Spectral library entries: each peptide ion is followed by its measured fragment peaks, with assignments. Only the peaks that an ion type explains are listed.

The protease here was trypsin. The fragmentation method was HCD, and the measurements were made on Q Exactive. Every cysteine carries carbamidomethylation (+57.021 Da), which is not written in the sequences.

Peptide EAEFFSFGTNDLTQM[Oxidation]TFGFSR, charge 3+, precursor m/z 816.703
<peaks>
Peak: 173.0921 / 37 (a(2))
Peak: 175.1190 / 47 (y(1))
Peak: 183.0765 / 46 (b(2)-H2O)
Peak: 201.0870 / 56 (b(2))
Peak: 207.1128 / 31 (int(FS-CO))
Peak: 215.1391 / 39 (int(LT))
Peak: 230.0771 / 17 (int(ND))
Peak: 230.1135 / 18 (int(TQ))
Peak: 235.1078 / 34 (int(FS))
Peak: 249.1233 / 21 (int(TF))
Peak: 262.1510 / 62 (y(2))
Peak: 267.1492 / 22 (int(FF-CO))
Peak: 277.1182 / 53 (int(EF))
Peak: 295.1438 / 19 (int(FF))
Peak: 312.1190 / 55 (b(3)-H2O)
Peak: 330.1295 / 62 (b(3))
Peak: 343.1613 / 17 (int(NDL))
Peak: 348.1557 / 28 (int(AEF))
Peak: 388.1468 / 27 (int(GTND))
Peak: 409.2203 / 23 (y(3))
Peak: 459.1877 / 33 (b(4)-H2O)
Peak: 466.2414 / 100 (y(4))
Peak: 613.3098 / 69 (y(5))
Peak: 693.2881 / 17 (b(6)-H2O)
Peak: 714.3565 / 95 (y(6))
Peak: 797.3939 / 59 (y(7)-CH4SO)
Peak: 861.3920 / 54 (y(7))
Peak: 925.4525 / 42 (y(8)-CH4SO)
Peak: 989.4521 / 42 (y(8))
Peak: 1026.5010 / 58 (y(9)-CH4SO)
Peak: 1090.4996 / 66 (y(9))
</peaks>
Certainty: high, 99%